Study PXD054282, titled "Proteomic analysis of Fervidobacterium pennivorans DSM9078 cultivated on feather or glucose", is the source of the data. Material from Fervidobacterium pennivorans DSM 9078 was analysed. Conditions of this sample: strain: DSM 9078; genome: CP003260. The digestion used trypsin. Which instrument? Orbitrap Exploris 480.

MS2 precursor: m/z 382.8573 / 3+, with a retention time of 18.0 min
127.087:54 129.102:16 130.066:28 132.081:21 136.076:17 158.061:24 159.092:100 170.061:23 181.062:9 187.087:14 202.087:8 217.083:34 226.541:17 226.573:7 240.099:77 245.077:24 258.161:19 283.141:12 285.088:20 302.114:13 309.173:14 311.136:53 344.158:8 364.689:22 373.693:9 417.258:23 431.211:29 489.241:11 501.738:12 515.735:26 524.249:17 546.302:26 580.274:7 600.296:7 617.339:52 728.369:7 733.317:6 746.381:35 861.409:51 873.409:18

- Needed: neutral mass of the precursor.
  Neutral mass = 3 × (m/z − 1.00728) = 1145.550 Da.

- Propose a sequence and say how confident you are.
  VWDEAENRK
Confidence in the match: secure

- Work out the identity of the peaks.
  159.09 [immonium W], 617.34 [y5], 861.41 [y7], 746.38 [y6], 217.08 [internal DE-CO], 431.21 [y7^2], 546.30 [y4], 515.74 [y8-NH3^2], 245.08 [internal DE], 417.26 [y3], 364.69 [y6-H2O^2], 258.16 [a2], 524.25 [y8^2], 129.10 [y1-H2O], 309.17 [y5^2], 302.11 [internal WD], 373.69 [y6^2], 728.37 [y6-H2O]

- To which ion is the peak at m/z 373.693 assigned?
  What appears at m/z 373.693 is y6^2, namely the last 6 residues (EAENRK), charge 2+.

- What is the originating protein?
  Ornithine carbamoyltransferase (argF, H9UC34), residues 293 to 301.